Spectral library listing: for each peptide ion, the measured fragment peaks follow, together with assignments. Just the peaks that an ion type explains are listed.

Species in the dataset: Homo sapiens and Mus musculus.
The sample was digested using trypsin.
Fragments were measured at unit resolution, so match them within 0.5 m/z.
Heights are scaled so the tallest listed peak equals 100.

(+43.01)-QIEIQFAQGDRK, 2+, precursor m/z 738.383
303.3(39) (y2)
397.2(21) (b3-NH3)
414.2(45) (b3)
527.2(33) (b4)
603.3(34) (y5)
665.6(90) (b11^2+)
802.4(31) (b6)
821.5(69) (y7)
822.5(26) (y7 isotope)
873.4(34) (b7)
932.6(27) (y8-NH3)
949.5(100) (y8)
950.6(36) (y8 isotope)
984.6(25) (b8-NH3)
985.4(17) (b8-NH3 isotope)
1044.6(19) (y9-H2O)
1062.6(26) (y9)
ID confidence: strong, 90%